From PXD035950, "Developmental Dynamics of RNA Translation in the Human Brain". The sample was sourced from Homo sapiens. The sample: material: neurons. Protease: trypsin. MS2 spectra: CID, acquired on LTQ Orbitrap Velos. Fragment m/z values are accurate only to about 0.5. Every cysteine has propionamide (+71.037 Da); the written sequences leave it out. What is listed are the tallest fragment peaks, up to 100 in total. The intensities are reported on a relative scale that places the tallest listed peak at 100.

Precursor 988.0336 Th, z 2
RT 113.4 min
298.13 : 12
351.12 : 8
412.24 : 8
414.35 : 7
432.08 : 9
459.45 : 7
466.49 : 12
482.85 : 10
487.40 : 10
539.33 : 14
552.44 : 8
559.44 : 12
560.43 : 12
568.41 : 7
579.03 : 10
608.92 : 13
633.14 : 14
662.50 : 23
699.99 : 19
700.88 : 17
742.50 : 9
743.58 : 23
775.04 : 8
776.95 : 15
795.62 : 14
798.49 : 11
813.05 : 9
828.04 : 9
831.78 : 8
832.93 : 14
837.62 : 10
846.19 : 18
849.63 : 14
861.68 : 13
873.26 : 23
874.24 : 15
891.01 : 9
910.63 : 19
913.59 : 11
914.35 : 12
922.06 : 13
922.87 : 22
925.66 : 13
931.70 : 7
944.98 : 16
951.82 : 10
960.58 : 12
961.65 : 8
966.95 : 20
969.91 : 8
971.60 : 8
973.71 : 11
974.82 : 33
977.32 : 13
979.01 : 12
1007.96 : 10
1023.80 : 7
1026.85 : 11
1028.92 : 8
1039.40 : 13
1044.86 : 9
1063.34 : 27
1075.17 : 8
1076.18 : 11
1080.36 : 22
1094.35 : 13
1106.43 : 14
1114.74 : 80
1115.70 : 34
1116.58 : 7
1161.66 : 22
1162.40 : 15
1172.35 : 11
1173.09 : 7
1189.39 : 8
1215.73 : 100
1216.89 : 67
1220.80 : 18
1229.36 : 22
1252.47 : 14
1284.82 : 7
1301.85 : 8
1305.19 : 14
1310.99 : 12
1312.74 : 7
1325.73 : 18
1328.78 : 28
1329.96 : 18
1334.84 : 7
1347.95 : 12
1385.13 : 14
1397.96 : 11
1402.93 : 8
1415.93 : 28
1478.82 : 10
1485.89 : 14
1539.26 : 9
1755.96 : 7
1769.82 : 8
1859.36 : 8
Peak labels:
662.50 y6+
1114.74 y10+
1215.73 y11+
1328.78 y12+
1415.93 y13+
846.19 y15++
560.43 b6+
861.68 b9+
414.35 b5-H2O+
742.50 b8-H2O+
979.01 parent-H2O++
1115.70 y10+ M+1
1216.89 y11+ M+1
1329.96 y12+ M+1
Plausible peptides:
1. AGGVFQSITPIEIDMIVGK: 90%
Monoisotopic mass: 1974.0496 Da | Matched intensity: 30% | Cleavages seen: 6 of 18 | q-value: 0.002 | Protein match: Profilin-2 (PFN2, P35080) | Protein positions: 36-54 | Protein's organism: Homo sapiens | Measured neutral mass: 1974.053 Da